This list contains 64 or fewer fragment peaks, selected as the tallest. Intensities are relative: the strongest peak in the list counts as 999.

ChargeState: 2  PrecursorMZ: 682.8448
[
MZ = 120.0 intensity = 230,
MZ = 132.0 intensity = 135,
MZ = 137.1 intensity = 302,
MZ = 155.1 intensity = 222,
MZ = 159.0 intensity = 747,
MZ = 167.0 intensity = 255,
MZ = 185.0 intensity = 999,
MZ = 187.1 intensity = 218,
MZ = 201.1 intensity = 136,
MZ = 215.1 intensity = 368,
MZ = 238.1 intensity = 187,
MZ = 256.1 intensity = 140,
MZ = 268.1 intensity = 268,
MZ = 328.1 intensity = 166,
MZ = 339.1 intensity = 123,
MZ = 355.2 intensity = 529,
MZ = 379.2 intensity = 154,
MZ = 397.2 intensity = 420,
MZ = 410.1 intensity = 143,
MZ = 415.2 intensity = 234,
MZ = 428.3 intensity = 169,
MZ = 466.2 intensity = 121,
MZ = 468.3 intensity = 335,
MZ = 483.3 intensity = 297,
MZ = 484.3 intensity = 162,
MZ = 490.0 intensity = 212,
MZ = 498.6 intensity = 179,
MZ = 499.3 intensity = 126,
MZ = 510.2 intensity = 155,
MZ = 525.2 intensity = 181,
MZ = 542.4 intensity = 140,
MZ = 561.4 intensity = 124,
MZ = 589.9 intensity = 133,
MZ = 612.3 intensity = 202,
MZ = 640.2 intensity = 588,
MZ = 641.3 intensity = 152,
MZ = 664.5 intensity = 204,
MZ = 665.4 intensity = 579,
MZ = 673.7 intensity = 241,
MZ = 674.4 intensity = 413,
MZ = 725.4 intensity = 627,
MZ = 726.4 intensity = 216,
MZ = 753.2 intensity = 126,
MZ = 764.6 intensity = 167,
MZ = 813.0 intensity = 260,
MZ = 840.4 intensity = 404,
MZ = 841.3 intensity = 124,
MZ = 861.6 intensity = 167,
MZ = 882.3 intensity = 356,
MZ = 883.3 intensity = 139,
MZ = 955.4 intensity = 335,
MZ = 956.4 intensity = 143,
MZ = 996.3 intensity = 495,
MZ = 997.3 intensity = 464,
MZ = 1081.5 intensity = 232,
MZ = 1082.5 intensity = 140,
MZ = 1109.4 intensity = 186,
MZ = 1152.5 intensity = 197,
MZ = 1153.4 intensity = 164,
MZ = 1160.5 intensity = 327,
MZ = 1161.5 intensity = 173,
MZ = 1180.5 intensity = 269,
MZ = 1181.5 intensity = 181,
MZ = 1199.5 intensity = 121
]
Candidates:
1) WGR[Label:13C(6)15N(4)]DDIENIAR[Label:13C(6)15N(4)] - 99%
Formula: C45[13C]12H89N11[15N]8O19 | Error: +0.2 ppm | Bond coverage: 10 of 10 | Protein's organism: Homo sapiens | Precursor neutral mass: 1363.675 Da
Peak labels:
[
MZ = 120.0 intensity = 230 id = ?,
MZ = 132.0 intensity = 135 id = ?,
MZ = 137.1 intensity = 302 id = ?,
MZ = 155.1 intensity = 222 id = ?,
MZ = 159.0 intensity = 747 id = ?,
MZ = 167.0 intensity = 255 id = y1-H2O,
MZ = 185.0 intensity = 999 id = y1,
MZ = 187.1 intensity = 218 id = ?,
MZ = 201.1 intensity = 136 id = ?,
MZ = 215.1 intensity = 368 id = ?,
MZ = 238.1 intensity = 187 id = y2-H2O,
MZ = 256.1 intensity = 140 id = y2,
MZ = 268.1 intensity = 268 id = ?,
MZ = 328.1 intensity = 166 id = ?,
MZ = 339.1 intensity = 123 id = ?,
MZ = 355.2 intensity = 529 id = ?,
MZ = 379.2 intensity = 154 id = ?,
MZ = 397.2 intensity = 420 id = ?,
MZ = 410.1 intensity = 143 id = b3,
MZ = 415.2 intensity = 234 id = ?,
MZ = 428.3 intensity = 169 id = ?,
MZ = 466.2 intensity = 121 id = y4-NH3,
MZ = 468.3 intensity = 335 id = ?,
MZ = 483.3 intensity = 297 id = y4,
MZ = 484.3 intensity = 162 id = ?,
MZ = 490.0 intensity = 212 id = ?,
MZ = 498.6 intensity = 179 id = b8²⁺,
MZ = 499.3 intensity = 126 id = ?,
MZ = 510.2 intensity = 155 id = ?,
MZ = 525.2 intensity = 181 id = b4,
MZ = 542.4 intensity = 140 id = ?,
MZ = 561.4 intensity = 124 id = y9²⁺,
MZ = 589.9 intensity = 133 id = y10²⁺,
MZ = 612.3 intensity = 202 id = y5,
MZ = 640.2 intensity = 588 id = b5,
MZ = 641.3 intensity = 152 id = b5 M+1,
MZ = 664.5 intensity = 204 id = ?,
MZ = 665.4 intensity = 579 id = ?,
MZ = 673.7 intensity = 241 id = precursor-H2O²⁺,
MZ = 674.4 intensity = 413 id = ?,
MZ = 725.4 intensity = 627 id = y6,
MZ = 726.4 intensity = 216 id = y6 M+1,
MZ = 753.2 intensity = 126 id = b6,
MZ = 764.6 intensity = 167 id = ?,
MZ = 813.0 intensity = 260 id = ?,
MZ = 840.4 intensity = 404 id = y7,
MZ = 841.3 intensity = 124 id = y7 M+1,
MZ = 861.6 intensity = 167 id = ?,
MZ = 882.3 intensity = 356 id = b7,
MZ = 883.3 intensity = 139 id = b7 M+1,
MZ = 955.4 intensity = 335 id = y8,
MZ = 956.4 intensity = 143 id = y8 M+1,
MZ = 996.3 intensity = 495 id = b8,
MZ = 997.3 intensity = 464 id = ?,
MZ = 1081.5 intensity = 232 id = a9,
MZ = 1082.5 intensity = 140 id = ?,
MZ = 1109.4 intensity = 186 id = b9,
MZ = 1152.5 intensity = 197 id = a10,
MZ = 1153.4 intensity = 164 id = ?,
MZ = 1160.5 intensity = 327 id = ?,
MZ = 1161.5 intensity = 173 id = ?,
MZ = 1180.5 intensity = 269 id = b10,
MZ = 1181.5 intensity = 181 id = b10 M+1,
MZ = 1199.5 intensity = 121 id = ?
]

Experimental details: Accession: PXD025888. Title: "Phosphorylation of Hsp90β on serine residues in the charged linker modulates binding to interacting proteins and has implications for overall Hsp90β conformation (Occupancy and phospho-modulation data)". The specimen is from Homo sapiens. MS used: Orbitrap Fusion. Low-resolution MS/MS; allow 0.5 m/z on fragment masses.